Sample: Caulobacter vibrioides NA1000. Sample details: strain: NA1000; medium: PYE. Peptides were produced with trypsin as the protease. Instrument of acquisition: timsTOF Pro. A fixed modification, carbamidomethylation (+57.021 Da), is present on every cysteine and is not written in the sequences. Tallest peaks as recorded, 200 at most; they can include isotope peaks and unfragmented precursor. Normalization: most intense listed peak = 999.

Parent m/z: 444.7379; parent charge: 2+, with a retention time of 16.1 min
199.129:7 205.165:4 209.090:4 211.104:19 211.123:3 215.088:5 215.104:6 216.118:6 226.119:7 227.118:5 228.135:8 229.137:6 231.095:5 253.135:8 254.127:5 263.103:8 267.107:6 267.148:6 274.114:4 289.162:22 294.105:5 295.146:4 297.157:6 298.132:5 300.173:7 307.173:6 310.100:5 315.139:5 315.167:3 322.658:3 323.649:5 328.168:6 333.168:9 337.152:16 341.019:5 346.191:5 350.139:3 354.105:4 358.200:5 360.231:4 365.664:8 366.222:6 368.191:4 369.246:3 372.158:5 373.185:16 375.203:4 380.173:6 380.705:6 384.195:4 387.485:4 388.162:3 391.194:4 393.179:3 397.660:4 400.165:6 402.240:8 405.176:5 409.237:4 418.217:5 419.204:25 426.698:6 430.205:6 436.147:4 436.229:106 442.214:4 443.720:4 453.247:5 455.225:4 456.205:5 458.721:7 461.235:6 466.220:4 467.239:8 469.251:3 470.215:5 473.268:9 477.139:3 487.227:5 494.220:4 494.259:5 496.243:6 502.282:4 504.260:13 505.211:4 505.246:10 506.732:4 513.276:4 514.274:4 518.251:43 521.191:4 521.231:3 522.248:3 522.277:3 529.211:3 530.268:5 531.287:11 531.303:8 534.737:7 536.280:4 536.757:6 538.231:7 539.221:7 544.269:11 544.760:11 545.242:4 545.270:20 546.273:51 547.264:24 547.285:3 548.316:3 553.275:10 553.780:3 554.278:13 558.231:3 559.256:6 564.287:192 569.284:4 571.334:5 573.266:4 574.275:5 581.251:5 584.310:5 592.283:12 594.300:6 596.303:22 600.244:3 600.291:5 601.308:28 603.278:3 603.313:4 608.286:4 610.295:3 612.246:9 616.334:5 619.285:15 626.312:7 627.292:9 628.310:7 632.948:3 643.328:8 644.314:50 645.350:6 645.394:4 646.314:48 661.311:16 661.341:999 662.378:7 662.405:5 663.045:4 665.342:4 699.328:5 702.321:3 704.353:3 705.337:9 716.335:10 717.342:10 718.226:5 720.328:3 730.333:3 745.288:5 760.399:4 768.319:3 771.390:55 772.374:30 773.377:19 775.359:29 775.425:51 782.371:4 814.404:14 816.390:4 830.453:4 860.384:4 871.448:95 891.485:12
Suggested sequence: VQPQFGGR - 0.99
Formula: C39H61N13O11; Bonds covered: 4 of 7; Protein: ATP-grasp domain protein (CCNA_03848, A0A0H3CDC5); Position in protein: 205-212; Protein's organism: Caulobacter vibrioides; Stretches of unproven order: V1-Q2, G6-R8
Peak labels: [(289.162, "y3"), (436.229, "y4"), (564.287, "y5"), (661.341, "y6"), (228.135, "b2"), (453.247, "b4"), (418.217, "y4-H2O"), (419.204, "y4-NH3"), (547.264, "y5-NH3"), (644.314, "y6-NH3"), (322.658, "y6-NH3++"), (772.374, "y7-NH3"), (211.104, "b2-NH3"), (307.173, "b3-H2O"), (226.119, "internal-QP"), (373.185, "internal-PQF"), (430.205, "internal-PQFG"), (487.227, "internal-PQFGG"), (773.377, "y7-NH3 isotope")]